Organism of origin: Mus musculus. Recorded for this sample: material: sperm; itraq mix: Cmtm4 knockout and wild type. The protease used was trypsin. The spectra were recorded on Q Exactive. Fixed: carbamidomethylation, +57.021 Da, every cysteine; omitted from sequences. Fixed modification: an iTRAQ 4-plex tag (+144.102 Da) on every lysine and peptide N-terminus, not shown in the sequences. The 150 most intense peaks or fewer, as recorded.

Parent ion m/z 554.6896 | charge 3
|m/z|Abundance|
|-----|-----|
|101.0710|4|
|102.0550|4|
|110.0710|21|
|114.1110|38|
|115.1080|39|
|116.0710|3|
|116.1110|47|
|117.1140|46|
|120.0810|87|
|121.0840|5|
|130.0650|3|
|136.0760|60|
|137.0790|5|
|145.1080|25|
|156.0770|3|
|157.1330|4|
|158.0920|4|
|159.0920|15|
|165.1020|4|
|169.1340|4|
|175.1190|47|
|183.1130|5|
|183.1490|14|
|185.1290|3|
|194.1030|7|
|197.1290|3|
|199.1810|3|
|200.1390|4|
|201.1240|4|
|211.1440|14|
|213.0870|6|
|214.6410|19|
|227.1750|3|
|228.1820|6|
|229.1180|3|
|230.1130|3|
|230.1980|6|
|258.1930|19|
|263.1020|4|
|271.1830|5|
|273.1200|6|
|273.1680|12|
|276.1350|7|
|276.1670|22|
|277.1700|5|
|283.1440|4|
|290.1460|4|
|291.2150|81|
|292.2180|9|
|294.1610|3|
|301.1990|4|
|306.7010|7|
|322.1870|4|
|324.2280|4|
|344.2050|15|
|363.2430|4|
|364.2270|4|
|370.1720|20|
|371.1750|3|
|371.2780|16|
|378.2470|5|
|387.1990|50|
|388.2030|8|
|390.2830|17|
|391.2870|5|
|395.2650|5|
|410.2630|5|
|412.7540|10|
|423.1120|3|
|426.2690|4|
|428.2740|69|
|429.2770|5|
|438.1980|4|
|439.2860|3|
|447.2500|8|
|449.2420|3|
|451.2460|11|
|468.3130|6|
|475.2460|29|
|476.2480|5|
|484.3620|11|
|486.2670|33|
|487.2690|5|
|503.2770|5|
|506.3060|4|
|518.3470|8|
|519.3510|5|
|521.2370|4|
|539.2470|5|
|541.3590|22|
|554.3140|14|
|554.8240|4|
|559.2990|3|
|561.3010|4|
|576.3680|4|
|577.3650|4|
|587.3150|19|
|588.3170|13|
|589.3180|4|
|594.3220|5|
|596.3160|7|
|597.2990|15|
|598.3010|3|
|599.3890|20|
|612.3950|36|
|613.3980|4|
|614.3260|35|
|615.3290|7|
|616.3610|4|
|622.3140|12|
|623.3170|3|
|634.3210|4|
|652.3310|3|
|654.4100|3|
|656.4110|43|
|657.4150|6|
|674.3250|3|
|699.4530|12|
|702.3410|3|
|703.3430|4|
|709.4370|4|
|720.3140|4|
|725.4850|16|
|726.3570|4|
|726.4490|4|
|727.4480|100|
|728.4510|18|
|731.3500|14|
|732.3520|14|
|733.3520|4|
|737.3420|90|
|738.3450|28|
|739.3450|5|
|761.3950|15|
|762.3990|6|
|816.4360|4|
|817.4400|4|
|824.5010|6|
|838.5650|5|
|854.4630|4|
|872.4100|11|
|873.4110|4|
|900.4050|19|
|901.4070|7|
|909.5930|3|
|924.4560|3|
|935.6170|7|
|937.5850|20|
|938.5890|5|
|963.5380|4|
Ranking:
1. LLLDGAPLIAIHK 99%
Modifications: only the fixed ones; Chemical formula: C73[13C]6H136N18[15N]2O18; Theoretical neutral mass: 1661.0483 Da; Mass error: -0.8 ppm; Explained intensity: 42%; Backbone bonds with an ion: 12 of 12; Residues whose order the peaks leave open: none
Explained peaks:
110.0710	H immonium
114.1110	reporter
115.1080	reporter
116.1110	reporter
117.1140	reporter
145.1080	whole tag
214.6410	y2(2+)
230.1980	a1
258.1930	b1
271.1830	y3(2+)
291.2150	y1
292.2180	y1 13C
306.7010	y4(2+)
322.1870	internal AIH
324.2280	internal PLI
363.2430	y5(2+)
371.2780	b2
395.2650	internal APLI
410.2630	y2-18
428.2740	y2
429.2770	y2 13C
468.3130	y7(2+)
484.3620	b3
541.3590	y3
599.3890	b4
612.3950	y4
613.3980	y4 13C
656.4110	b5
657.4150	b5 13C
699.4530	a6
709.4370	b6-18
725.4850	y5
727.4480	b6
728.4510	b6 13C
824.5010	b7
838.5650	y6
909.5930	a8
935.6170	y7
937.5850	b8
938.5890	b8 13C